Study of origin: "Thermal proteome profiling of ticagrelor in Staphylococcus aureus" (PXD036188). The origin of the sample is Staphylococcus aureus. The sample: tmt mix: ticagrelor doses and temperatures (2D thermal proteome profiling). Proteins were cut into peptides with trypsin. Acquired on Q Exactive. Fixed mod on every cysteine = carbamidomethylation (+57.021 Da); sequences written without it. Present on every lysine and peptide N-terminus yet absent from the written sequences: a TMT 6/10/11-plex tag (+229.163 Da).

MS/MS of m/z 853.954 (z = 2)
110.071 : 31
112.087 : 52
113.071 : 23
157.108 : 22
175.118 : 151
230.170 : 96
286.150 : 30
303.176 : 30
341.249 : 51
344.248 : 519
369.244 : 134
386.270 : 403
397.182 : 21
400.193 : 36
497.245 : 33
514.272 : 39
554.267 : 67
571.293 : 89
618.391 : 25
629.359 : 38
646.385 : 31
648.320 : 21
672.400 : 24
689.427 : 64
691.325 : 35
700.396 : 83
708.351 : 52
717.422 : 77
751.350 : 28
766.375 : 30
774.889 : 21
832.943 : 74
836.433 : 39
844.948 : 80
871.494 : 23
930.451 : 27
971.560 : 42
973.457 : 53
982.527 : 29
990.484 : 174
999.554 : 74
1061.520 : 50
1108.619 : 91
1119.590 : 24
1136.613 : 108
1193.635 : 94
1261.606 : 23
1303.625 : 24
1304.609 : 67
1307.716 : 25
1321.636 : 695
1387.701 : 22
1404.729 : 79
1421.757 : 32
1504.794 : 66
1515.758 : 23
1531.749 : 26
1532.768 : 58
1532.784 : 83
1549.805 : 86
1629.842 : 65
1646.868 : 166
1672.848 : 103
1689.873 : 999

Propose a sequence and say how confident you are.
RPYAPGQHGPNQR, probability 0.99

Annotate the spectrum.
175.118 [y1]; 303.176 [y2]; 514.272 [y4]; 571.293 [y5]; 708.351 [y6]; 990.484 [y9]; 1061.520 [y10]; 1321.636 [y12]; 386.270 [b1]; 646.385 [b3]; 717.422 [b4]; 871.494 [b6]; 999.554 [b7]; 1136.613 [b8]; 1193.635 [b9]; 1404.729 [b11]; 1532.784 [b12]; 157.108 [y1-18]; 286.150 [y2-17]; 400.193 [y3-17]; 497.245 [y4-17]; 554.267 [y5-17]; 691.325 [y6-17]; 973.457 [y9-17]; 1304.609 [y12-17]; 629.359 [b3-17]; 700.396 [b4-17]; 982.527 [b7-17]; 1119.590 [b8-17]; 1387.701 [b11-17]; 1515.758 [b12-17]; 618.391 [a3]; 689.427 [a4]; 971.560 [a7]; 1108.619 [a8]; 1504.794 [a12]; 844.948 [p-18^2]; 397.182 [internal-GPNQ]; 110.071 [Imm-H]; 112.087 [Imm-R-17]; 230.170 [whole tag]

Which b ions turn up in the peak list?
b1, b3, b4, b6, b7, b8, b9, b11 and b12.

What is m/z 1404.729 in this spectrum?
The signal at m/z 1404.729 corresponds to b11, namely the first 11 residues (RPYAPGQHGPN), charge 1+.